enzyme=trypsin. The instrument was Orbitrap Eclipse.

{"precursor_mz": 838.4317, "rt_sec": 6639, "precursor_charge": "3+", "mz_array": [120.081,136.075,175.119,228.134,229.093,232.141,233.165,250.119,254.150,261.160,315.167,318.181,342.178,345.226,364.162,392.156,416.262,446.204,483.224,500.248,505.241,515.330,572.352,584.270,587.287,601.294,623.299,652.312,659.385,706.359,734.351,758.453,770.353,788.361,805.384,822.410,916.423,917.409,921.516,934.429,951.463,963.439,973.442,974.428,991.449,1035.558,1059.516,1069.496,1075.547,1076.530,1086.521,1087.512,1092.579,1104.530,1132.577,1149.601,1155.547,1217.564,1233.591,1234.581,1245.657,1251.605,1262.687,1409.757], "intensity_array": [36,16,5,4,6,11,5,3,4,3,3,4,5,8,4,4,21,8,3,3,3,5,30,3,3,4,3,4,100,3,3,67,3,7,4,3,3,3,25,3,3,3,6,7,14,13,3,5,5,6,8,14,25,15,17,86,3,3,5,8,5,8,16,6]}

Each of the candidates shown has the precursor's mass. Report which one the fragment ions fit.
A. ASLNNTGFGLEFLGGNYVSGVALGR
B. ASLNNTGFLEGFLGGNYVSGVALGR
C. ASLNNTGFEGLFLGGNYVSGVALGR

Which one? C, ASLNNTGFEGLFLGGNYVSGVALGR. Tally of matched b and y ions: 19 for A, 19 for B and 21 for C.

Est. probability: 0.99
Annotation: 175.119 [y1], 232.141 [y2], 345.226 [y3], 416.262 [y4], 515.330 [y5], 572.352 [y6], 659.385 [y7], 758.453 [y8], 921.516 [y9], 1035.558 [y10], 1092.579 [y11], 1149.601 [y12], 1262.687 [y13], 1409.757 [y14], 500.248 [b5], 601.294 [b6], 805.384 [b8], 934.429 [b9], 991.449 [b10], 1104.530 [b11], 1251.605 [b12], 1075.547 [y11-NH3], 1132.577 [y12-NH3], 1245.657 [y13-NH3], 254.150 [b3-H2O], 483.224 [b5-NH3], 584.270 [b6-NH3], 788.361 [b8-NH3], 916.423 [b9-H2O], 917.409 [b9-NH3], 973.442 [b10-H2O], 974.428 [b10-NH3], 1086.521 [b11-H2O], 1087.512 [b11-NH3], 1233.591 [b12-H2O], 1234.581 [b12-NH3], 228.134 [int LN], 229.093 [int NN], 233.165 [int LF-CO], 261.160 [int LF], 315.167 [int SLN], 318.181 [int GLF], 342.178 [int LNN], 392.156 [int GGNY], 120.081 [immonium F], 136.075 [immonium Y]